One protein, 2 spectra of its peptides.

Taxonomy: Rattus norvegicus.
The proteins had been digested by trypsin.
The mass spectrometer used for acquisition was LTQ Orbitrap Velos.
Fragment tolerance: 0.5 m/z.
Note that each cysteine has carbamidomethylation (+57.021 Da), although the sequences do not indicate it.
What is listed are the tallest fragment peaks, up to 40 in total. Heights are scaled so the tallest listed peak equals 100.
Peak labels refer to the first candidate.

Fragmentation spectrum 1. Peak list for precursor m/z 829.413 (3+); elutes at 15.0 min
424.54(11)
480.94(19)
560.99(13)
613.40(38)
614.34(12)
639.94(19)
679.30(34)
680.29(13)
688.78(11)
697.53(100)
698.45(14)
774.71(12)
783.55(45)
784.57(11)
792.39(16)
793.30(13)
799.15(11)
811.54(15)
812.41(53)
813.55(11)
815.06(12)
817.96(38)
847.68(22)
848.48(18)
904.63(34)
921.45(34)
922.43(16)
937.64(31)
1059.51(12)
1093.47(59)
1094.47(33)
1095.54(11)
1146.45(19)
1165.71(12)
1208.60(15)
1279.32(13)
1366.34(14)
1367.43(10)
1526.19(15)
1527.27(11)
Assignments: y6 at 679.30, y7 +I at 792.39, y8 +E at 921.45, y10 +GD at 1093.47, y11 +D at 1208.60, y12 +A at 1279.32, y13 +S at 1366.34, y17²⁺ at 937.64, y21²⁺ at 1165.71, b5 at 613.40, b7²⁺ +PH at 424.54, b8²⁺ +L at 480.94, b9²⁺ +C at 560.99, b11²⁺ +SA at 639.94, b12²⁺ +D at 697.53, b14²⁺ +GD at 783.55, b16²⁺ +EI at 904.63, y15-H2O²⁺ at 811.54, b7 or b15²⁺ at 847.68, b5 isotope at 614.34, y6 isotope at 680.29, y8 isotope at 922.43, y10 isotope at 1094.47, y13 isotope at 1367.43
Interpretation: RKVTKPHLCSADGDEITMANSR, confident

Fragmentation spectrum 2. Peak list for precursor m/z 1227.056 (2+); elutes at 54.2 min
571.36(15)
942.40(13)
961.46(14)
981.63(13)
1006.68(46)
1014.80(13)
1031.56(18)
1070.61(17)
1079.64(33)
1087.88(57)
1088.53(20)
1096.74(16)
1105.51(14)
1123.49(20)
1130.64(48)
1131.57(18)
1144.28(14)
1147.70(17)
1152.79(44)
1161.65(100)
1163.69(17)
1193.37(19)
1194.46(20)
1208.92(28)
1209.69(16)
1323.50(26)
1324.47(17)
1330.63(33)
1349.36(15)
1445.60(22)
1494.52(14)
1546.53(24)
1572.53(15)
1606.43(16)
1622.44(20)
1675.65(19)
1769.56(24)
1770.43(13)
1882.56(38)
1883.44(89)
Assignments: y4 at 571.36, y9 at 1130.64, y11 +AE at 1330.63, y12 +D at 1445.60, y13 +T at 1546.53, y14 +E at 1675.65, b9 at 1123.49, b10 +A at 1194.46, b11 +E at 1323.50, b13 +GN at 1494.52, b14 +K at 1622.44, b15 +F at 1769.56, b16 +L at 1882.56, b17²⁺ +E at 1006.68, b18²⁺ +Y at 1087.88, b19²⁺ +F at 1161.65, y7-NH3 at 942.40, b9-H2O at 1105.51, y9 isotope at 1131.57, b11 isotope at 1324.47, b15 isotope at 1770.43
Interpretation: YELENEETDAEGNKFLEYFI, confident

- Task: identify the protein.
  Lengsin (Lgsn, Q7TT51).

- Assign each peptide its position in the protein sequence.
  RKVTKPHLCSADGDEITMANSR (33-54), YELENEETDAEGNKFLEYFI (542-561).

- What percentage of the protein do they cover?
  42 of 561 residues, which is 7%.